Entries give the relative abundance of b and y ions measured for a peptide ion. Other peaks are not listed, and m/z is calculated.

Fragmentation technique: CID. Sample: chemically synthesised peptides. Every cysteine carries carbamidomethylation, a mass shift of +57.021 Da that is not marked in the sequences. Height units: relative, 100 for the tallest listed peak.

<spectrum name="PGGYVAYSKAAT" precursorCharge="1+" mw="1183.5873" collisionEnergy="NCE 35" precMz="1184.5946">
<mz_values>375.166 390.235 474.235 477.267 545.272 640.330 708.335 711.367 795.367 810.436 923.462 973.499 994.499 1030.520 1065.536 1087.542</mz_values>
<intensity_values>2 1 5 1 10 3 15 4 9 1 33 1 41 3 100 1</intensity_values>
<ann>"b4+" "y4+" "b5+" "y5+" "b6+" "y6+" "b7+" "y7+" "b8+" "y8+" "b9+" "y9+" "b10+" "y10+" "b11+" "y11+"</ann>
</spectrum>

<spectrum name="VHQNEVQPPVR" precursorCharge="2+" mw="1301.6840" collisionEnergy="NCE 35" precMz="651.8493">
<mz_values>237.135 274.187 304.643 348.214 354.177 365.193 371.240 418.206 468.293 479.236 515.259 564.793 596.352 602.315 608.279 695.420 707.347 824.462 835.406 932.458 938.505 1029.511 1066.564 1128.580</mz_values>
<intensity_values>43 1 1 4 1 18 4 1 95 6 1 7 33 70 36 29 21 12 71 2 48 1 100 10</intensity_values>
<ann>"b2+" "y2+" "b5++" "y6++" "b6++" "b3+" "y3+" "b7++" "y4+" "b4+" "b9++" "b10++" "y5+" "y10++" "b5+" "y6+" "b6+" "y7+" "b7+" "b8+" "y8+" "b9+" "y9+" "b10+"</ann>
</spectrum>

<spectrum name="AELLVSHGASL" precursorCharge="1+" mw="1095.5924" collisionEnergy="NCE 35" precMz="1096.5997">
<mz_values>314.171 347.193 427.255 484.251 526.324 571.283 613.356 670.352 750.414 783.436 807.436 878.473 896.520 965.505 1025.563</mz_values>
<intensity_values>1 1 3 31 5 42 4 15 28 12 41 100 31 77 1</intensity_values>
<ann>"b3+" "y4+" "b4+" "y5+" "b5+" "y6+" "b6+" "y7+" "b7+" "y8+" "b8+" "b9+" "y9+" "b10+" "y10+"</ann>
</spectrum>

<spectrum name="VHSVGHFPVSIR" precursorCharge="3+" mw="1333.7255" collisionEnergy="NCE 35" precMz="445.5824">
<mz_values>144.605 175.119 188.121 212.121 237.135 286.182 288.203 309.161 324.167 359.716 375.235 382.696 423.235 428.245 431.222 456.756 474.303 480.257 480.756 506.290 524.272 549.806 571.356 580.814 617.315 618.336 718.425 764.384 855.484 861.437 912.505 1011.573</mz_values>
<intensity_values>1 1 1 1 21 41 1 20 2 24 8 58 1 3 2 5 6 2 2 6 1 100 83 1 22 9 6 10 1 1 1 1</intensity_values>
<ann>"y2++" "y1+" "y3++" "b4++" "b2+" "y5++" "y2+" "b6++" "b3+" "y6++" "y3+" "b7++" "b4+" "y7++" "b8++" "y8++" "y4+" "b5+" "b9++" "y9++" "b10++" "y10++" "y5+" "b11++" "b6+" "y11++" "y6+" "b7+" "y7+" "b8+" "y8+" "y9+"</ann>
</spectrum>